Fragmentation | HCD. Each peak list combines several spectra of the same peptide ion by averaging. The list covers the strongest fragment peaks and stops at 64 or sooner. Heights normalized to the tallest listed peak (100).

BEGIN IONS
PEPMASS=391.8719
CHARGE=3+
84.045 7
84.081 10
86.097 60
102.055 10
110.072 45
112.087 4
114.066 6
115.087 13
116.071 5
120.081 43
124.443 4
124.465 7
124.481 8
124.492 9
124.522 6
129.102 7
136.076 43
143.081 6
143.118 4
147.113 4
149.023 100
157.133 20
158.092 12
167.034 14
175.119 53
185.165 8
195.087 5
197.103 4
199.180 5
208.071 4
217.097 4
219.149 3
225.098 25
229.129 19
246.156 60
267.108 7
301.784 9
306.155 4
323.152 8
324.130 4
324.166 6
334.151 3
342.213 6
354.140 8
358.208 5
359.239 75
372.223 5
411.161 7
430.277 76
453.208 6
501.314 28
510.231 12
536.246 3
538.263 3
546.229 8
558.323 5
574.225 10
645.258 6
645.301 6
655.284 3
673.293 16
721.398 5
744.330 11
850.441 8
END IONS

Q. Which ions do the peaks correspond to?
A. {"y1": 175.119, "y2": 246.156, "y3": 359.239, "y4": 430.277, "y5": 501.314, "y7": 721.398, "y8": 850.441, "b3": 324.166, "b4": 453.208, "b5": 510.231, "b6": 673.293, "b7": 744.330, "y1-NH3": 158.092, "y2-NH3": 229.129, "y3-NH3": 342.213, "b3-H2O": 306.155, "b6-H2O": 655.284, "a6": 645.301, "internal-AA-CO": 115.087, "internal-AA": 143.081, "internal-SH-CO": 197.103, "internal-SH": 225.098, "internal-HE": 267.108, "internal-HEG": 324.130, "internal-SHE": 354.140, "internal-SHEG": 411.161, "imm(E-H2O)": 84.045, "imm(L/I)": 86.097, "imm(E)": 102.055, "imm(H)": 110.072, "imm(R-NH3)": 112.087, "imm(Y)": 136.076}

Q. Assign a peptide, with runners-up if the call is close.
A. {"VSHEGYAALAR": "99%"}

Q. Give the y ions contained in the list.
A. y1, y2, y3, y4, y5, y7 and y8.

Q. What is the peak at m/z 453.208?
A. The signal at m/z 453.208 is annotated b4: the first 4 residues (VSHE), charge 1+.

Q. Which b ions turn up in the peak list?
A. b3, b4, b5, b6 and b7.